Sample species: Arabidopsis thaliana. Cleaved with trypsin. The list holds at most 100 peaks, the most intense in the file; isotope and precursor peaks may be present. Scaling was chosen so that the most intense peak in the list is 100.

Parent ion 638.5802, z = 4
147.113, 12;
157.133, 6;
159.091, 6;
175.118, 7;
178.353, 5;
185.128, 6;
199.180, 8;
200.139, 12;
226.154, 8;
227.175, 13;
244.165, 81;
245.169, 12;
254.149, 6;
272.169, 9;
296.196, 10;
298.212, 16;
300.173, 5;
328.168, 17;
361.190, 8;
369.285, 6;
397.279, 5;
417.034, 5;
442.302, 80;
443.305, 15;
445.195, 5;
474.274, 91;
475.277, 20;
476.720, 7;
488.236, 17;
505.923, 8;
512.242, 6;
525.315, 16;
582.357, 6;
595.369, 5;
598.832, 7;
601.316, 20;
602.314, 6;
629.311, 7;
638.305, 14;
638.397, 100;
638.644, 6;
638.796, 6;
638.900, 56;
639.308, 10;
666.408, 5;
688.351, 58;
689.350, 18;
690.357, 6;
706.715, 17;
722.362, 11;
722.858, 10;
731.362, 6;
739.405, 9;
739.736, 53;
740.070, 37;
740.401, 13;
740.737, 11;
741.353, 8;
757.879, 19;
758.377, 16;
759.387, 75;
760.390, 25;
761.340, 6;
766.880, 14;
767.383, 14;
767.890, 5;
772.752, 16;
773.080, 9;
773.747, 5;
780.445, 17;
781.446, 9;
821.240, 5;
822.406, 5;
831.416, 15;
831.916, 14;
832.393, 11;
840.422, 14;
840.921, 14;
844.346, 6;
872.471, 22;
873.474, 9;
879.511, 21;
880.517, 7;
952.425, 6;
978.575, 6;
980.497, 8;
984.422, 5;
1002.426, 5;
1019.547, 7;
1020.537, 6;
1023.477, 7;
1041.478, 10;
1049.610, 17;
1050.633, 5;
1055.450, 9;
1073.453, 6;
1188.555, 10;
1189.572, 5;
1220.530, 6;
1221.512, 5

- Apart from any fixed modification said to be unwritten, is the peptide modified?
  No, there is none to report.

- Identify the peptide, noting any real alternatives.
  - EVEKAPSFKTDAASAFLASLEDPK (very strong, 99%)

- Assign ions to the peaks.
  y2 (244.165) | y7 (759.387) | y6 (688.351) | y7 iso1 (760.390) | y8 (872.471) | y5 (601.316) | b15-18(2+) (757.879) | y6 iso1 (689.350) | y4 (488.236) | b15-18(2+) iso1 (758.377) | b16-18(2+) (831.416) | b16(2+) (840.422) | b16(2+) iso1 (840.921) | b16-18(2+) iso1 (831.916) | b15(2+) iso1 (767.383) | b15(2+) (766.880) | y1 (147.113) | y2 iso1 (245.169) | b14-18(2+) (722.362) | b14-18(2+) iso1 (722.858) | y8 iso1 (873.474) | y2-18 (226.154) | y9 (1019.547) | y5 iso1 (602.314) | y6 iso2 (690.357) | b14(2+) (731.362) | b15(2+) iso2 (767.890) | internal SLED (445.195)

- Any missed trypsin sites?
  The number of missed sites is 2: after K4 and K9.

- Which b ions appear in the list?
  b14, b15 and b16.

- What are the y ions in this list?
  y1, y2, y4, y5, y6, y7, y8 and y9.